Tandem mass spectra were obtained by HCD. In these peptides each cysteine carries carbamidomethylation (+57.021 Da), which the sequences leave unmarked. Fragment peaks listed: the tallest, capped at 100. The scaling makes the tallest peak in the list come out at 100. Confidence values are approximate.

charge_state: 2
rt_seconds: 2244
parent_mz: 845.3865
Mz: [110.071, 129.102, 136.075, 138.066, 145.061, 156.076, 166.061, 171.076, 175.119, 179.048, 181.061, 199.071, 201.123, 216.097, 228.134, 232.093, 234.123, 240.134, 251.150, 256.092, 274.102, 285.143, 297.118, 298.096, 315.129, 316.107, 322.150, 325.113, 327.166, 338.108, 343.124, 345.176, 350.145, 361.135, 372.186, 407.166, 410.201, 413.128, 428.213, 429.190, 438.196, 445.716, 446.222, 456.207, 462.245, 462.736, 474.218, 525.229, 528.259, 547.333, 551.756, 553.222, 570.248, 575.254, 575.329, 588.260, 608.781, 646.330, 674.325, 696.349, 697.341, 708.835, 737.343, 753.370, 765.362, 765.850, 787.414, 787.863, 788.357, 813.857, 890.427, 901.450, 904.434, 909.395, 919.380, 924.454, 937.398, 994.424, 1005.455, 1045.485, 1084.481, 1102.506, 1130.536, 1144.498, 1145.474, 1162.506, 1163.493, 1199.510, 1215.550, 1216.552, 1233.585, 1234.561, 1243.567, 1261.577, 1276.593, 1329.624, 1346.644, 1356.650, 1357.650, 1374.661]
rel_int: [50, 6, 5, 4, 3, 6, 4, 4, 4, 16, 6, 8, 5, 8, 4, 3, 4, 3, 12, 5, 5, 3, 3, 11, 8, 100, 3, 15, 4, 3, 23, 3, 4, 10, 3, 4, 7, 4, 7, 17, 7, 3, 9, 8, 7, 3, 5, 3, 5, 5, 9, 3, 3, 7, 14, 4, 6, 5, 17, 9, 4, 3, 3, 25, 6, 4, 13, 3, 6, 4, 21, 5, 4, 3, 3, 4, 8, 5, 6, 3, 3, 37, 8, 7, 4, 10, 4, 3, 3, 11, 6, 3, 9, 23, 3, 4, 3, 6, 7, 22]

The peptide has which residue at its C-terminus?
C, cysteine.

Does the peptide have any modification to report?
No, none to report.

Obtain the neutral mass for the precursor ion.
Neutral mass = 2 × (m/z − 1.00728) = 1688.758 Da.

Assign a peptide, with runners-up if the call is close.
ESGSLNPDHGPAVIHC - almost certain

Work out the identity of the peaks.
110.071 → immonium H
145.061 → int SG
179.048 → y1
199.071 → b2-H2O
201.123 → int SL
228.134 → int LN
232.093 → int SGS
251.150 → int IH
256.092 → b3-H2O
274.102 → b3
298.096 → y2-H2O
316.107 → y2
343.124 → b4-H2O
345.176 → int SGSL
350.145 → int PDH
361.135 → b4
372.186 → int GSLN
407.166 → int PDHG
429.190 → y3
445.716 → y8++
446.222 → a5
456.207 → b5-H2O
474.218 → b5
528.259 → y4
551.756 → y10++
570.248 → b6-H2O
575.254 → int PDHGPA
588.260 → b6
608.781 → y11++
696.349 → y6
708.835 → y13++
737.343 → y14++
753.370 → y7
890.427 → y8
919.380 → b9-H2O
937.398 → b9
994.424 → b10
1005.455 → y9
1102.506 → y10
1144.498 → b12-H2O
1145.474 → b12-NH3
1162.506 → b12
1216.552 → y11
1233.585 → a13
1243.567 → b13-H2O
1261.577 → b13
1329.624 → y12
1356.650 → b14-H2O
1357.650 → b14-H2O iso1
1374.661 → b14